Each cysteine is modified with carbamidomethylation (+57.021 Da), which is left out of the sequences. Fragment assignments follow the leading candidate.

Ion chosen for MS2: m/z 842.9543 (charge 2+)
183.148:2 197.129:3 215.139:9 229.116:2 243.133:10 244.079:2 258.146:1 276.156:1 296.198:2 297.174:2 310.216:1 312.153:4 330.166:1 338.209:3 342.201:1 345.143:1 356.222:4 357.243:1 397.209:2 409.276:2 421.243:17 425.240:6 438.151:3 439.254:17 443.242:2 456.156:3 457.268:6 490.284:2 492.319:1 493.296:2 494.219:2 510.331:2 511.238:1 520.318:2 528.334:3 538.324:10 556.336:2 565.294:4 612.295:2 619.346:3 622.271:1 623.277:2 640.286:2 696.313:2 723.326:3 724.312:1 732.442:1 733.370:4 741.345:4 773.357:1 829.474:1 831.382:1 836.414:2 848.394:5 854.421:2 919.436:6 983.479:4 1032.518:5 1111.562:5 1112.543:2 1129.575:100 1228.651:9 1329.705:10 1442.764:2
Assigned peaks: 276.16 (y2 +EK), 490.28 (y4 +TI), 733.37 (y6 +NE), 848.39 (y7 +D), 919.44 (y8 +A), 1032.52 (y9 +L), 1129.58 (y10 +P), 565.29 (y10²⁺), 1228.65 (y11 +V), 1329.71 (y12 +T), 1442.76 (y13 +L), 243.13 (b2 +EL), 356.22 (b3 +L), 457.27 (b4 +T), 556.34 (b5 +V), 258.15 (y2-H2O), 831.38 (y7-NH3), 1111.56 (y10-H2O), 1112.54 (y10-NH3), 338.21 (b3-H2O), 439.25 (b4-H2O), 538.32 (b5-H2O), 215.14 (a2), 197.13 (int. VP), 310.22 (int. VPL), 345.14 (int. NET), 397.21 (int. PLAD)
Peptide matches:
  ELLTVPLADNETIEK (99%)
PTMs: none
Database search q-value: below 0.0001
Measured neutral mass: 1683.894 Da
Residues whose order the peaks leave open: E1-L2, N10-E11, T12-I13, E14-K15

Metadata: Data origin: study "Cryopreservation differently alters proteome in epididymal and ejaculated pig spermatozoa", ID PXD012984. Sample species: Sus scrofa domesticus. Experimental condition: material: spermatozoa. Proteins were proteolysed with trypsin. The measurements were made on TripleTOF 5600.